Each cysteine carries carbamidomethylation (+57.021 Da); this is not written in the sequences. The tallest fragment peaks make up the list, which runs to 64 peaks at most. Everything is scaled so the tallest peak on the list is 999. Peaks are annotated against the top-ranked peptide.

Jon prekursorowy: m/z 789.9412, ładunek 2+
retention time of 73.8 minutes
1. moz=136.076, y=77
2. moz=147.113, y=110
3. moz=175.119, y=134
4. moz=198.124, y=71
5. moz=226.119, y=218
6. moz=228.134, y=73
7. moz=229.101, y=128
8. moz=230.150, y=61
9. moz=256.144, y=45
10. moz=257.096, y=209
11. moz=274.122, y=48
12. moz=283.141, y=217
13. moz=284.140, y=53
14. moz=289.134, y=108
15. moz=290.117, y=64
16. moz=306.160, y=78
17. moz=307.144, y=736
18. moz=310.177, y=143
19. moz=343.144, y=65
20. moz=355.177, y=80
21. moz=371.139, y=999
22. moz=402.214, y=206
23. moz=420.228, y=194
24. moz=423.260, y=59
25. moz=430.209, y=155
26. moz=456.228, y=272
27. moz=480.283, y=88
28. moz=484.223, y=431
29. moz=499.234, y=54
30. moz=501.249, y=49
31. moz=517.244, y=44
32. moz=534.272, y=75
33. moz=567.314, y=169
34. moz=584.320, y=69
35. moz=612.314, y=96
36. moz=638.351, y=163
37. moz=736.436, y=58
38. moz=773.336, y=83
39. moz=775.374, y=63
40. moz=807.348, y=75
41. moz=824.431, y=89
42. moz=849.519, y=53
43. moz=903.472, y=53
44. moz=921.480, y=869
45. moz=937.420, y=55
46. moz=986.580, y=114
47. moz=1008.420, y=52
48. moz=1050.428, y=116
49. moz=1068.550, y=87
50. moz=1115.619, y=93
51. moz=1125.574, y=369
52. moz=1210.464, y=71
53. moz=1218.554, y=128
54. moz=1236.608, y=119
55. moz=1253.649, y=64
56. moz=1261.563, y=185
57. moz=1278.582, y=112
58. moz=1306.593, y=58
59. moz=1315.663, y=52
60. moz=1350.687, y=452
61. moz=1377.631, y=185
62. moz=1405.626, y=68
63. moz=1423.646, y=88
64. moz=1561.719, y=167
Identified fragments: 175.119 is y(1) | 228.134 is b(2) | 310.177 is b(3)-NH3 | 736.436 is y(6) | 849.519 is y(7) | 986.580 is y(8) | 1115.619 is y(9)
Potential peptides: {"LNVHEHISFTLLR": "probable"}
Formula: C72H115N21O19
Theoretical neutral mass: 1577.8678 Da
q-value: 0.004
From protein: Succinate--CoA ligase [ADP-forming] subunit beta, mitochondrial (g.22201, A0A1B6FSU6)
Protein positions: 39-51
Order not shown by the fragments: L1-N2, V3-H4, S8-L12

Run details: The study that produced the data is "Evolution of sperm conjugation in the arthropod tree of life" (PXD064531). Experimental condition: organism: Cuerna striata; material: spermatostyles (pooled from several males); extract: SDS-PAGE gel slice, in-gel tryptic digest; fraction: gel slice 3. Digest: trypsin. Instrument = Orbitrap Fusion Lumos.